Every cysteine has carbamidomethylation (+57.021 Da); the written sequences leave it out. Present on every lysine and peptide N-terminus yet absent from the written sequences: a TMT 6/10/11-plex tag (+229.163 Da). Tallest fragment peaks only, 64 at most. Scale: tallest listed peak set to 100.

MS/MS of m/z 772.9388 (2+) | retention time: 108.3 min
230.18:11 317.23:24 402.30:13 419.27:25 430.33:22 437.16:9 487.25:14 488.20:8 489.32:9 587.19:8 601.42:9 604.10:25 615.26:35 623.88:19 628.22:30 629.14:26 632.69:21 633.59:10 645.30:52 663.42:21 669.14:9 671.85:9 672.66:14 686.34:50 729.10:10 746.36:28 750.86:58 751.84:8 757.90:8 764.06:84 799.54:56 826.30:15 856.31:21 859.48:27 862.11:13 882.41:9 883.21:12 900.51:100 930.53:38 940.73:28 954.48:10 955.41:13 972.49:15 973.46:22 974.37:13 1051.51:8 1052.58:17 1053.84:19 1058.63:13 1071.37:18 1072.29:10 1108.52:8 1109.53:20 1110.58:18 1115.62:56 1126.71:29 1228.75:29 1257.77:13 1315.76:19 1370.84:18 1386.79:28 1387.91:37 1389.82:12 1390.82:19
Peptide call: SLGQALTPEMLR - 0.99
Formula: C64[13C]4H118N17[15N]O20S
Calculated monoisotopic mass: 1543.8595 Da
Matched intensity: 50%
Bond coverage: 10 of 11
Protein's organism: Paratrimastix pyriformis
Observed mass: 1543.863 Da
Residues the ladder does not order: P8-E9
Fragment matches: 419.27: y3; 645.30: y5; 746.36: y6; 859.48: y7; 930.53: y8; 1058.63: y9; 1115.62: y10; 1228.75: y11; 317.23: b1; 430.33: b2; 487.25: b3; 686.34: b5; 799.54: b6; 900.51: b7; 1126.71: b9; 1257.77: b10; 1370.84: b11; 402.30: a2; 615.26: b4 or y11^2; 764.06: p-H2O^2

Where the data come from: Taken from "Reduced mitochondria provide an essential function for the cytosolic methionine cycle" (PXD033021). Material from Paratrimastix pyriformis was analysed. Digested with trypsin. Peptides were fragmented with CID and the spectra were recorded on Orbitrap Fusion. Expect fragment mass errors of up to 0.5 m/z.